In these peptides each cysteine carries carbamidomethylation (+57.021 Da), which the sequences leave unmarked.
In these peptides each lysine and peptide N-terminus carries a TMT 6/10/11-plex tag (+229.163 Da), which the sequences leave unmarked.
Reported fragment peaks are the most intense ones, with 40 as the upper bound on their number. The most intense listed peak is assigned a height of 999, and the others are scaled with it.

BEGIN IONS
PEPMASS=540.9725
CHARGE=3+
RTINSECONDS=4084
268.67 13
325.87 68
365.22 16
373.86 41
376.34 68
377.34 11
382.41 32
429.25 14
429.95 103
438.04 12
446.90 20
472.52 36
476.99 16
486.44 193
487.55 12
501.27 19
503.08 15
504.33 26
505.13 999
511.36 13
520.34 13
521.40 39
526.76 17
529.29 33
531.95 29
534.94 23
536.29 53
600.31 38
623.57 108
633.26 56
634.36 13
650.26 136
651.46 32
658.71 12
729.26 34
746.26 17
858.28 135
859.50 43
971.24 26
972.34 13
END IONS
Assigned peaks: y1 +K = 376.34 | y2 +C = 536.29 | y3 +N = 650.26 | y3++ = 325.87 | y4++ +I = 382.41 | b4 = 600.31 | b5 +E = 729.26 | b6 +E = 858.28 | b6++ = 429.95 | b7++ +I = 486.44 | b9++ +NC = 623.57 | y3-NH3 = 633.26 | y1 iso1 = 377.34 | y3-NH3 iso1 = 634.36 | y3 iso1 = 651.46
Leading candidate: GTLVEEINCK
Estimated probability: 0.99
Calculated mass: 1619.8958 Da | Explained intensity: 42% | Bonds covered: 6 of 9 | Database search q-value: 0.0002 | Protein's organism: Homo sapiens

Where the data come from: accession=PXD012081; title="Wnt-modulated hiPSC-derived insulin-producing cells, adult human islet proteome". Organism: Homo sapiens. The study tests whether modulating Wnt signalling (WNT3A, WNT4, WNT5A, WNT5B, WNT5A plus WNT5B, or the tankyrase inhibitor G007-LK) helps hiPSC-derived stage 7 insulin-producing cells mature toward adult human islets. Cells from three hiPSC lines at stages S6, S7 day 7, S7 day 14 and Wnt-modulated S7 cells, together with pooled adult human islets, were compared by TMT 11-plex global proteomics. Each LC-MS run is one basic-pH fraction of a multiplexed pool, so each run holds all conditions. Conditions of this sample: run type: fraction series; material: hiPSC-derived pancreatic endocrine cells and adult pancreatic islets (mixed in TMT pool); extract: basic pH reversed-phase peptide fraction. The protease used was trypsin. Instrument: Orbitrap Fusion; fragmentation: CID. Fragment masses are of low resolution, good to about 0.5 m/z.